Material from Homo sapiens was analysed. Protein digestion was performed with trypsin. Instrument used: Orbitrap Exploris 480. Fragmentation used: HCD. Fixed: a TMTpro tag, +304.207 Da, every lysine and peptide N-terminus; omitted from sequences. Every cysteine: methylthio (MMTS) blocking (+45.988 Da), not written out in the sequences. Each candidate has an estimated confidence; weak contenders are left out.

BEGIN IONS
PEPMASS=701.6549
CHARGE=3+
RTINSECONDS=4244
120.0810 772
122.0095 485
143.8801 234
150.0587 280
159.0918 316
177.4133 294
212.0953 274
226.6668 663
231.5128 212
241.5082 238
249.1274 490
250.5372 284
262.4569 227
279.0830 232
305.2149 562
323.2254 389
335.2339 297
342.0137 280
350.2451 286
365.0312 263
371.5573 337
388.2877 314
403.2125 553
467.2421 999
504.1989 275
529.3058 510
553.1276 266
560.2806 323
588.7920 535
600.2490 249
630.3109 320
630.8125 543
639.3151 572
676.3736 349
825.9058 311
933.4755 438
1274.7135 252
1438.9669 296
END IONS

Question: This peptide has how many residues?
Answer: Residues: 15.

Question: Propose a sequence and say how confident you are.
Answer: SHFEQWGTLTDCVVM
Est. probability: 0.99

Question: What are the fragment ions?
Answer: 467.2421 = b5++, 120.0810 = imm F, 639.3151 = b8++, 305.2149 = tag ion, 403.2125 = b4++, 588.7920 = b7++, 529.3058 = b2+, 249.1274 = y2+, 933.4755 = b5+, 676.3736 = b3+, 560.2806 = b6++, 630.3109 = b8-H2O++, 159.0918 = imm W, 150.0587 = y1+